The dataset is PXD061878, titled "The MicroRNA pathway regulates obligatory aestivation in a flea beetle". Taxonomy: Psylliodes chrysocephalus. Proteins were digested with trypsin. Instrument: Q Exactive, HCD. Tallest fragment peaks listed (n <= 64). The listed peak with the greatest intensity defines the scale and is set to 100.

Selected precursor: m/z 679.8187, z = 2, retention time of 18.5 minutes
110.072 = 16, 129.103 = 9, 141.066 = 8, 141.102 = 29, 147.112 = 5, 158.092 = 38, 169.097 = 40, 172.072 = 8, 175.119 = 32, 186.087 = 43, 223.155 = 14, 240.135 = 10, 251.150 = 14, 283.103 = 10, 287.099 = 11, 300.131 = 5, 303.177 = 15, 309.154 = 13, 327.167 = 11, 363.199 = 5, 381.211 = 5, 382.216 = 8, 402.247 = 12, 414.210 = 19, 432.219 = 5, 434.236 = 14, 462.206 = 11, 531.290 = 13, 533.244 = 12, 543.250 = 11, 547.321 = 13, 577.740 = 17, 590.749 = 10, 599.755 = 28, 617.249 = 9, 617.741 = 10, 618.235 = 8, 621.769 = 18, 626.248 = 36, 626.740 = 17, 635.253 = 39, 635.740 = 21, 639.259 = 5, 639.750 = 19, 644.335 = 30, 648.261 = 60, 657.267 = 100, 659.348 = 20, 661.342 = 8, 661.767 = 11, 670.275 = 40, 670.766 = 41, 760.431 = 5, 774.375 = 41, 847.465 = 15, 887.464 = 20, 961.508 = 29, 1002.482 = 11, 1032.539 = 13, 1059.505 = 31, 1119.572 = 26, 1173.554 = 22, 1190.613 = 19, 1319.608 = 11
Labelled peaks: 175.119 y1 +R; 402.247 y3 +NL; 531.290 y4 +E; 659.348 y5 +Q; 774.375 y6 +D; 887.464 y7 +I; 1002.482 y8 +D; 1059.505 y9 +G; 1173.554 y10 +N; 186.087 b2 +NA; 300.131 b3 +N; 283.103 b3-NH3; 158.092 a2; 287.099 internal NGD
Best hit: NANGDIDQENLR
Confidence: 0.99
Monoisotopic mass: 1357.6222 Da
Bonds covered: 9 of 11
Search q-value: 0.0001
Protein: Uncharacterized protein (PSYICH_LOCUS10360, A0A9P0CXU6)
Protein's organism: Psylliodes chrysocephalus
Stretches of unproven order: N1-A2, N10-L11